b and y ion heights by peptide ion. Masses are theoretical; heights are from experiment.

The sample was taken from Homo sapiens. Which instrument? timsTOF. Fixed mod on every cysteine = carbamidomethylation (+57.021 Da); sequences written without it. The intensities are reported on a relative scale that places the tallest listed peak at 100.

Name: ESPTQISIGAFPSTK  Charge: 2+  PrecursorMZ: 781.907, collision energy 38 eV
415.182 61 b4
432.245 55 y4
579.314 95 y5
650.351 100 y6
656.325 17 b6
707.372 98 y7
820.456 72 y8
907.488 62 y9
984.500 64 b10
1020.572 59 y10
1131.568 80 b11
1148.631 72 y11

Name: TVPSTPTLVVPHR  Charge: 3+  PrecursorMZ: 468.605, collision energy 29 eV
409.231 48 y3
459.780 34 y8²⁺
486.256 20 b5
508.299 100 y4
607.367 29 y5
720.452 34 y6
821.499 23 y7
918.552 28 y8
1106.632 5 y10

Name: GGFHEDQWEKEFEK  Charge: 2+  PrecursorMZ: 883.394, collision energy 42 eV
423.224 60 y3
528.220 70 b5
552.266 100 y4
643.247 69 b6
771.306 64 b7
957.385 23 b8
1214.522 10 b10

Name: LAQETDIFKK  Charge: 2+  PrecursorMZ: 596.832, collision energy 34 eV
275.208 41 y2
313.187 100 b3
422.276 18 y3
535.360 55 y4
543.277 71 b5
650.387 52 y5
751.435 38 y6
771.388 33 b7
880.477 76 y7
1008.536 26 y8
1079.573 26 y9

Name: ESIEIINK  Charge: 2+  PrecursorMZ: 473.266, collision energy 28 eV
261.156 76 y2
330.166 25 b3
374.240 63 y3
487.324 46 y4
616.366 100 y5
729.451 23 y6
816.483 22 y7

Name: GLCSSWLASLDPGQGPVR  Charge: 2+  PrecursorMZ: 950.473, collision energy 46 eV
371.240 40 y3
428.262 31 y4
710.394 100 y7
804.371 24 b7
825.421 20 y8
938.505 17 y9
1025.537 6 y10
1096.575 25 y11
1209.659 6 y12

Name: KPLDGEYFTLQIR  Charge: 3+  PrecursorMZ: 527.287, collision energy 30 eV
416.262 80 y3
511.287 80 b5
630.393 49 y5
640.330 82 b6
777.462 98 y6
803.393 100 b7

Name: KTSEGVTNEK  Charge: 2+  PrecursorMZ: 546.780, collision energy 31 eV
390.198 41 y3
446.225 53 b4
491.246 47 y4
590.314 81 y5
602.314 53 b6
647.336 100 y6
776.378 68 y7
817.405 41 b8
863.411 78 y8
946.448 78 b9
964.458 43 y9

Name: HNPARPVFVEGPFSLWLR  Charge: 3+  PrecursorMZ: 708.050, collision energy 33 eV
252.109 79 b2
288.203 62 y2
887.494 100 y15²⁺
918.520 51 y7
936.020 98 y16²⁺
1147.601 36 b10

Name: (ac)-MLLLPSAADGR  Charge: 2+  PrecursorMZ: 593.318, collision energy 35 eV
232.140 27 y2
287.142 36 b2
400.226 10 b3
489.242 23 y5
513.311 3 b4
576.274 25 y6
673.326 100 y7
786.410 20 y8
899.495 7 y9
1012.579 13 y10

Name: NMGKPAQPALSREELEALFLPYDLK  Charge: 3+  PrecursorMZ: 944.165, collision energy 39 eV
431.207 84 b4
635.340 85 y5
895.492 70 y7
911.959 48 b17²⁺
968.501 67 b18²⁺
968.525 76 y16²⁺
1152.118 78 y20²⁺
1200.644 100 y21²⁺

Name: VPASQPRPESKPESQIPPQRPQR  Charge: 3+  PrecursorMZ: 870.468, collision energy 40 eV
716.886 70 y12²⁺
736.410 74 b7
866.455 100 b16²⁺
878.495 63 y7
962.505 32 b9